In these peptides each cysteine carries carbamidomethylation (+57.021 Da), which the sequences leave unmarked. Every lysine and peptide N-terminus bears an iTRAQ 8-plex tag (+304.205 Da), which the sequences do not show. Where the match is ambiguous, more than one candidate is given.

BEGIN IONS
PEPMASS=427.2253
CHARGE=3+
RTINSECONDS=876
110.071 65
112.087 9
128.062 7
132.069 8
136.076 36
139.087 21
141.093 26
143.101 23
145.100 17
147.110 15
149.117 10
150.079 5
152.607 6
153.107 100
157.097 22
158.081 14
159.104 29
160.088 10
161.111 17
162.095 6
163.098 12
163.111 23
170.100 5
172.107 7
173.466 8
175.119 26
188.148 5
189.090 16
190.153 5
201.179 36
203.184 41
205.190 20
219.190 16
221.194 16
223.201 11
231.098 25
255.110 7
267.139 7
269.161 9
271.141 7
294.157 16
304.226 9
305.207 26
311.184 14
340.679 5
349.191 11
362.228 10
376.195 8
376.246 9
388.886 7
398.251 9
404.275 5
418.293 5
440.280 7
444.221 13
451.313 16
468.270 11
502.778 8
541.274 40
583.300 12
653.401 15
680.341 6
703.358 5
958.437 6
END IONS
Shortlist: {"YDRPGRPD": "moderate"}
Explained peaks: immonium R-NH3 = 112.09, immonium Y = 136.08, y(2)+ = 231.10, y(5)++ = 271.14, y(6)-NH3++ = 340.68, y(6)++ = 349.19, a(1)+ = 440.28, y(4)+ = 444.22, y(5)+ = 541.27, b(2)+ = 583.30

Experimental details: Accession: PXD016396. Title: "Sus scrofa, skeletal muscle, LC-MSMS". This sample is of Sus scrofa domesticus origin. Experimental condition: run type: fraction series; strain: Duroc x Landrace x Large White crossbred; material: longissimus dorsi skeletal muscle; multiplexed diets: control (1.31% lysine), lysine deficiency (0.83% lysine), lysine rescue, pooled reference; fraction: 10. The protease used was trypsin. Run on Orbitrap Fusion, fragmented with HCD.